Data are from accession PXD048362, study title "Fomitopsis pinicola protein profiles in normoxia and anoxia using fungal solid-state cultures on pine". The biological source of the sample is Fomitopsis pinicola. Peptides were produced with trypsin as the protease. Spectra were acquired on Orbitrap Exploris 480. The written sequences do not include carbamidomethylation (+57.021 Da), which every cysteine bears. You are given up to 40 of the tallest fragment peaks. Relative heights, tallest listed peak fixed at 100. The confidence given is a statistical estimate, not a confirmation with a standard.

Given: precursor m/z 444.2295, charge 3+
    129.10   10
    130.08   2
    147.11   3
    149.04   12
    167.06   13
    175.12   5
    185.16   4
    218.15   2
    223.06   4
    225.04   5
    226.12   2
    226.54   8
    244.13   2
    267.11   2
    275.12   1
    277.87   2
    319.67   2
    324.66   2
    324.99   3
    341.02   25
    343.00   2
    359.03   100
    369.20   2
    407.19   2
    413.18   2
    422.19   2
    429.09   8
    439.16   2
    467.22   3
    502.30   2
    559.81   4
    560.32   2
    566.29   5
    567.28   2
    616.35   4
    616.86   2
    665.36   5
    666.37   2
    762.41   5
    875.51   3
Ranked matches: {"HEGDKVVVYER": "90%"}
Mods: none; Chemical formula: C58H91N17O19; Monoisotopic mass: 1329.6677 Da; Mass error: -0.8 ppm; Explained intensity: 9%; Residues the ladder does not order: H1-E2, G3-D4, K5-V6, Y9-E10
Interpreted peaks: 175.12 = y1, 267.11 = b2, 275.12 = b5-H2O²⁺, 324.66 = b6-H2O²⁺, 439.16 = b4, 467.22 = y3, 566.29 = y4, 665.36 = y5